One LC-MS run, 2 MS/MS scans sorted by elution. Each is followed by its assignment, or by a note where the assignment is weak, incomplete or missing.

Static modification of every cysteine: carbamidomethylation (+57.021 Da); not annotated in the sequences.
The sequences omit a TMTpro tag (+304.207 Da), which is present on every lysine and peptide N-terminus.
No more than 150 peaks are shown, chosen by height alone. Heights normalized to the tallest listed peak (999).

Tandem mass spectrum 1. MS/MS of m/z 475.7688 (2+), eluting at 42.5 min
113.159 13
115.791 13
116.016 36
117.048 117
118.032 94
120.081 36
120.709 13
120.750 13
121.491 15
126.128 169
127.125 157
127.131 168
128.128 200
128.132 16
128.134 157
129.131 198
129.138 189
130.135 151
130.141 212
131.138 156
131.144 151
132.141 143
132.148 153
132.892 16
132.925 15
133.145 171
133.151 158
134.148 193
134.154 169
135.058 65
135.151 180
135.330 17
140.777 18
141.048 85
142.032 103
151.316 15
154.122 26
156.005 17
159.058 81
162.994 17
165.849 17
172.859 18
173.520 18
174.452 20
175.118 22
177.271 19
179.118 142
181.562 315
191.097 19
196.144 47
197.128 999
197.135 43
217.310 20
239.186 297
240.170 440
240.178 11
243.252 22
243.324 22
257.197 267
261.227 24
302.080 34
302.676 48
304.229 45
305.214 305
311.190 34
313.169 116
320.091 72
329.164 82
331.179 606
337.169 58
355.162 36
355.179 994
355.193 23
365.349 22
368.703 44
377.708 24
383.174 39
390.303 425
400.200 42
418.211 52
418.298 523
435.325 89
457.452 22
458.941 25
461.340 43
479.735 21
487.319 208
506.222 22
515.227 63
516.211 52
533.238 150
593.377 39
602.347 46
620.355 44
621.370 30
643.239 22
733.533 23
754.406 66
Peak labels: nothing assigned
ID: no confident match

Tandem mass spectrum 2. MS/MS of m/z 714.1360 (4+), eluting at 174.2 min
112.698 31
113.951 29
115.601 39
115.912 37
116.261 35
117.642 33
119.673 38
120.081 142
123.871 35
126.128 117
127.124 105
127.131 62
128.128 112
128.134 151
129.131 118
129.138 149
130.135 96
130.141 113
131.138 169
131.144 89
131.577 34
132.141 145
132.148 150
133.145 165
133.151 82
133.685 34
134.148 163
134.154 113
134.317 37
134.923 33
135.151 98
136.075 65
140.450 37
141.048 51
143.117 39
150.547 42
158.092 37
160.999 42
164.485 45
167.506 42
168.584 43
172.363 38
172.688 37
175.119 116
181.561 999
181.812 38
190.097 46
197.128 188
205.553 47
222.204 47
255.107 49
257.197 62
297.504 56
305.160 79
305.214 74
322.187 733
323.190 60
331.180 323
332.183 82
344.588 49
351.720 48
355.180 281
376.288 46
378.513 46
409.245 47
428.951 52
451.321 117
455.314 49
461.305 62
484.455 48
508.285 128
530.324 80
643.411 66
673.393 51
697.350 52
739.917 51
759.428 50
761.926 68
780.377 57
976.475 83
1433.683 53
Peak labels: nothing assigned
ID: no peptide assigned

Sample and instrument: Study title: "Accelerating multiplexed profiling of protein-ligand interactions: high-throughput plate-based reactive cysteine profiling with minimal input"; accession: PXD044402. Sample organism: Homo sapiens. HEK293T lysate (10–20 µg) treated with compounds (50 µM, 1 h), DBIA probe labelling, SP3 one-pot digestion (Lys-C/trypsin), TMT 18-plex labelling, streptavidin enrichment of probe-labelled cysteine peptides, fractionation, Orbitrap Eclipse LC-MS/MS. Sample conditions: strain: HEK293T; material: cell lysate; extract: DBIA-labelled cysteine peptides, streptavidin enrichment. The protease here was trypsin. The spectra come from Orbitrap Eclipse, and fragmentation was by HCD.